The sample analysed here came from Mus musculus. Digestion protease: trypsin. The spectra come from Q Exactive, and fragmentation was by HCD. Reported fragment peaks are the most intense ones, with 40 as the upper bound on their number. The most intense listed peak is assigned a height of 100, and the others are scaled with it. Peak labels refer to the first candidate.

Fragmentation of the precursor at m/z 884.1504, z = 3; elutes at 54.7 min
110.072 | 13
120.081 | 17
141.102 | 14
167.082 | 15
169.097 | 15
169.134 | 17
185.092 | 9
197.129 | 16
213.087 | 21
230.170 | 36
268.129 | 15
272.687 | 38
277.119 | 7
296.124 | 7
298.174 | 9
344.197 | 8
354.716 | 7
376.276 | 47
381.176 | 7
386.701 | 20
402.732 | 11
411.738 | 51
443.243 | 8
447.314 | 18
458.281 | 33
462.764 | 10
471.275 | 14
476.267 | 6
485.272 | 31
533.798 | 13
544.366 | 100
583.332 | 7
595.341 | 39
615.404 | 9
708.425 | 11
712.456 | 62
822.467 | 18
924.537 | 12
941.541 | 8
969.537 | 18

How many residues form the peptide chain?
The peptide has 20 residues.

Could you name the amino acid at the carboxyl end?
Residue: lysine (K).

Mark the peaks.
376.276 y1 +K[TMT6plex]
447.314 y2 +A
544.366 y3 +P
272.687 y3++
615.404 y4 +A
712.456 y5 +P
924.537 y7 +PD
458.281 b2 +[TMT6plex]-LD
595.341 b3 +H
298.174 b3++
708.425 b4 +I
354.716 b4++
822.467 b5 +N
411.738 b5++
969.537 b6 +F
485.272 b6++
533.798 b7++ +P
583.332 b8++ +V
402.732 b5-H2O++
476.267 b6-H2O++
941.541 a6
141.102 internal PA-CO
167.082 internal PS-H2O
169.097 internal PA
169.134 internal PV-CO
185.092 internal PS
197.129 internal PV
213.087 internal PD
277.119 internal FE
344.197 internal FPV
381.176 internal PDPA
110.072 immonium H
120.081 immonium F
230.170 intact tag

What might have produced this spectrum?
[TMT6plex]-LDHINFPVFEPSTPDPAPAK[TMT6plex] [0.99]